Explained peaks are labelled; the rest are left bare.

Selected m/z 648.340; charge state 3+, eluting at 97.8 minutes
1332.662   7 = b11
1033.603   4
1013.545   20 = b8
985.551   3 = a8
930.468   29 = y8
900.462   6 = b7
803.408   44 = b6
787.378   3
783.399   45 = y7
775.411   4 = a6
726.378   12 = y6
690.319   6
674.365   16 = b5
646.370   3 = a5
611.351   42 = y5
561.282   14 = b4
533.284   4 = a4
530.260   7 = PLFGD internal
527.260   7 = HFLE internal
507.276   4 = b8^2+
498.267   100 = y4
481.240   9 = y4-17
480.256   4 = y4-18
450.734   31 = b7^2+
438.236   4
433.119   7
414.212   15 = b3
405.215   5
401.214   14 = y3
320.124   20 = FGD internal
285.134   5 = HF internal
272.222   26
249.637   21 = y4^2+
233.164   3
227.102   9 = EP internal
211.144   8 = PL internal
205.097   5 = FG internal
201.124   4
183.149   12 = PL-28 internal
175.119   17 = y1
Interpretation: LYHFLEPLFGDLPPER
Assignment confidence: very high, 99%
Other possibilities: none close
Elemental formula: C94H135N21O24; Theoretical neutral mass: 1941.9989 Da; Intensity explained: 90%; Species: Paracoccus denitrificans

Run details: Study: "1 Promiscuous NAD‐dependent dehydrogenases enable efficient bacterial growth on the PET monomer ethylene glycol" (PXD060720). The sample was obtained from Paracoccus denitrificans SD1. Recorded for this sample: material: cells. Digestion enzyme: trypsin. Mass spectrometer Orbitrap Exploris 480, fragmentation HCD.